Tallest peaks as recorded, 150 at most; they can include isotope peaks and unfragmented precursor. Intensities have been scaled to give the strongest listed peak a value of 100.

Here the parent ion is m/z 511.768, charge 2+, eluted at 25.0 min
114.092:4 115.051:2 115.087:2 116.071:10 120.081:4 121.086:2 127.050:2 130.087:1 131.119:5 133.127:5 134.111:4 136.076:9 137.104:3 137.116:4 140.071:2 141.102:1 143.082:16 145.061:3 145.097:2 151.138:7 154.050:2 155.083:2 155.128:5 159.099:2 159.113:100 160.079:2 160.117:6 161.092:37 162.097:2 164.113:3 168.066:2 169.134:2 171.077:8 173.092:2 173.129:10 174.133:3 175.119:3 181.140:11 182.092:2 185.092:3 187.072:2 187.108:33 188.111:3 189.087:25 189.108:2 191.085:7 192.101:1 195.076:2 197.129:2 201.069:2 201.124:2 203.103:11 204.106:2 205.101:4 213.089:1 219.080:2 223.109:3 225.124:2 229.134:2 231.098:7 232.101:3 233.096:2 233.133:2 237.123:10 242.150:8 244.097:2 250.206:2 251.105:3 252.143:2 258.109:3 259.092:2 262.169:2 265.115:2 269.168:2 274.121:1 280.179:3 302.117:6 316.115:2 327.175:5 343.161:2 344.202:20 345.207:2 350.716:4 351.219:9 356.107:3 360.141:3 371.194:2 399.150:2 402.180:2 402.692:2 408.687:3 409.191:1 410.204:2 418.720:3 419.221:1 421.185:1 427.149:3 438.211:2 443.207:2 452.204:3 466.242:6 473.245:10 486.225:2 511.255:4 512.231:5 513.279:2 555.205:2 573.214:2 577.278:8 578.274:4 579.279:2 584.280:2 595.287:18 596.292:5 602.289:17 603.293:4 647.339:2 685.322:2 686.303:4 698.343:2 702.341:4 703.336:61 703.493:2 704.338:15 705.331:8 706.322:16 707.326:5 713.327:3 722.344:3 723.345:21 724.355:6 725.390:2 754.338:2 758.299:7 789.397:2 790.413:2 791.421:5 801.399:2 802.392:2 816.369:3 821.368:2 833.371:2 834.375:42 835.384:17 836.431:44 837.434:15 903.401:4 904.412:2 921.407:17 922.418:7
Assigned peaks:
  151.138 y1
  280.179 y2
  351.219 y3
  466.242 y4
  595.287 y5
  723.345 y6
  836.431 y7
  418.720 y7^2+
  187.108 b2
  133.127 y1-18
  134.111 y1-17
  262.169 y2-18
  577.278 y5-18
  705.331 y6-18
  706.322 y6-17
  410.204 y7-17^2+
  159.113 a2
  316.115 int EDA
  371.194 int LQE
  160.117 a2 isotope
  188.111 b2 isotope
  419.221 y7^2+ isotope
  596.292 y5 isotope
  707.326 y6-17 isotope
  724.355 y6 isotope
  837.434 y7 isotope
Proposed sequence: SVLQEDAEK(+4) (99%)
Chemical formula: C42H67[2H]4N11O18; Calculated monoisotopic mass: 1021.5230 Da; Bond coverage: 7 of 8; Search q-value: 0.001; Protein's organism: Homo sapiens; Observed mass: 1021.521 Da

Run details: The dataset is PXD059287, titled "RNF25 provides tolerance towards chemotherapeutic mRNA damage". The material is from Homo sapiens. Experimental condition: strain: HAP1; material: cells; dose: 5 µM; time: 4 hours; extract: diGly (ubiquitin remnant) peptide enrichment. Proteolysis was carried out with trypsin. Instrument: Q Exactive Plus, HCD.